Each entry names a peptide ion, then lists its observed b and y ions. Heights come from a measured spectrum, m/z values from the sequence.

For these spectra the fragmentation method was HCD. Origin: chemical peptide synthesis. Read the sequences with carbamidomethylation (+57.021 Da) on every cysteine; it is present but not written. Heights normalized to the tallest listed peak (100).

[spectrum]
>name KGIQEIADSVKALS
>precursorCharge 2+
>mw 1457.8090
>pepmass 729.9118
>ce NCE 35
106.050 | 5 y1
186.124 | 14 b2
219.134 | 19 y2
299.208 | 29 b3
418.266 | 43 y4
427.266 | 10 b4
471.748 | 5 b9(2+)
556.309 | 33 b5
604.366 | 5 y6
620.848 | 100 b12(2+)
669.393 | 33 b6
677.390 | 19 b13(2+)
740.430 | 19 b7
790.430 | 10 y8
855.457 | 43 b8
942.489 | 48 b9
1041.557 | 76 b10

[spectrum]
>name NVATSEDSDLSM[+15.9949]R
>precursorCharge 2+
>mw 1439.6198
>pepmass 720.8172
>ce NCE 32
175.119 | 6 y1
214.119 | 100 b2
285.156 | 41 b3
322.154 | 3 y2
386.203 | 9 b4
409.186 | 13 y3
522.270 | 17 y4
528.219 | 3 y9(2+)
637.297 | 9 y5
724.329 | 22 y6
839.356 | 28 y7
968.399 | 19 y8
1055.431 | 45 y9
1156.479 | 49 y10
1227.516 | 68 y11

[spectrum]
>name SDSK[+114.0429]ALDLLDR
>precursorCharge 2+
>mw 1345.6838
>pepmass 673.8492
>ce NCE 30
175.119 | 13 y1
203.066 | 7 b2
290.146 | 11 y2
403.230 | 13 y3
516.314 | 22 y4
529.304 | 17 y8(2+)
532.236 | 7 b4
572.820 | 27 y9(2+)
603.273 | 9 b5
630.333 | 2 y10(2+)
631.341 | 36 y5
716.357 | 6 b6
744.425 | 55 y6
815.462 | 100 y7
831.384 | 3 b7
944.468 | 2 b8
1057.600 | 9 y8
1144.632 | 5 y9
1172.579 | 2 b10

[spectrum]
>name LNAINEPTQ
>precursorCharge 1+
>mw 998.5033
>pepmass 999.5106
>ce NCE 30
147.076 | 17 y1
228.134 | 23 b2
248.124 | 21 y2
299.171 | 58 b3
345.177 | 100 y3
412.255 | 9 b4
474.219 | 9 y4
526.298 | 4 b5
588.262 | 6 y5
655.341 | 25 b6

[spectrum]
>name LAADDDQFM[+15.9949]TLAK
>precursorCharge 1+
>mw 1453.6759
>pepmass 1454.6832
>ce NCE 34
147.113 | 35 y1
185.128 | 32 b2
218.150 | 65 y2
256.166 | 28 b3
331.234 | 52 y3
371.193 | 42 b4
432.282 | 100 y4
486.219 | 45 b5
579.317 | 62 y5
601.246 | 83 b6
726.385 | 51 y6
729.305 | 98 b7
876.373 | 86 b8
969.471 | 12 y8
1023.409 | 17 b9

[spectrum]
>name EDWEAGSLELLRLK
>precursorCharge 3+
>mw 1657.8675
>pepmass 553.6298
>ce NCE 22
245.077 | 5 b2
431.156 | 2 b3
442.800 | 2 y7(2+)
486.316 | 3 y8(2+)
514.827 | 55 y9(2+)
550.345 | 100 y10(2+)
614.867 | 60 y11(2+)
707.906 | 32 y12(2+)
765.420 | 5 y13(2+)

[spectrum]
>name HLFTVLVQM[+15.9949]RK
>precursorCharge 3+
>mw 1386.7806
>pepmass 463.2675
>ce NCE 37
147.113 | 10 y1
251.150 | 100 b2
289.658 | 2 y4(2+)
303.214 | 8 y2
339.192 | 8 y5(2+)
395.734 | 5 y6(2+)
398.219 | 26 b3
445.268 | 3 y7(2+)
450.249 | 11 y3
495.792 | 2 y8(2+)
499.266 | 44 b4
569.326 | 2 y9(2+)
578.308 | 45 y4
598.335 | 46 b5
677.376 | 29 y5
711.419 | 15 b6
790.460 | 15 y6
889.529 | 3 y7
990.576 | 3 y8

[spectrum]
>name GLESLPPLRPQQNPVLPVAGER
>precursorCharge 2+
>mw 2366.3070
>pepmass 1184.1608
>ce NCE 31
171.113 | 16 b2
175.119 | 100 y1
300.155 | 10 b3
304.162 | 6 y2
361.183 | 10 y3
387.187 | 16 b4
432.220 | 12 y4
628.341 | 48 y6
741.425 | 18 y7
780.934 | 9 y14(2+)
870.494 | 6 b16(2+)
934.529 | 81 y17(2+)
937.547 | 39 y9
963.562 | 23 b9
1034.587 | 95 y19(2+)
1051.589 | 9 y10
1179.648 | 6 y11
1316.732 | 8 b12
1404.759 | 41 y13
1430.775 | 23 b13
1739.980 | 33 b16